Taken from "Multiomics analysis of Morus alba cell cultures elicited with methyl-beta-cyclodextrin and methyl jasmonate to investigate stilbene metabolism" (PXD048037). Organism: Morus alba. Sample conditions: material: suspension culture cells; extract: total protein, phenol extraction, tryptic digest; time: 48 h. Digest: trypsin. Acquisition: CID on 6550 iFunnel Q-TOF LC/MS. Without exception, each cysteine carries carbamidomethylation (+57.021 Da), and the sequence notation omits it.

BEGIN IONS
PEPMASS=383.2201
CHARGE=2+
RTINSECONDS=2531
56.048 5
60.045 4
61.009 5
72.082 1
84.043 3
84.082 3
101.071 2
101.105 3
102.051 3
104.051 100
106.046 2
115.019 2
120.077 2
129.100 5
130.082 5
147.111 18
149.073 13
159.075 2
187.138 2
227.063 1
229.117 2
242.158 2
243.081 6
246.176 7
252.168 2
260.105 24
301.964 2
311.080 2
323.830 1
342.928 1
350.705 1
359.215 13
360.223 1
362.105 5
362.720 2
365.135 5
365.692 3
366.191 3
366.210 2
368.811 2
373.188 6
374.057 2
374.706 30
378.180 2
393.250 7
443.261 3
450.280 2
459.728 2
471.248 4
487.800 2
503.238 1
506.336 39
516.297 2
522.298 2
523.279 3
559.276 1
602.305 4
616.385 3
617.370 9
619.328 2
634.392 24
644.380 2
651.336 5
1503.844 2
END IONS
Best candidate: MAGFLVK (0.75); MAGLFVK (0.05); another sequence or form (0.20)
Measured neutral mass: 764.426 Da
Identified fragments (best match): imm(V) (72.082); imm(K-NH3) (84.082); imm(M) (104.051); y1 (147.111); y2 (246.176); b3 (260.105); precursor-NH3^2+ (374.706); y4 (506.336); y6-NH3 (617.370); b6 (619.328); y6 (634.392)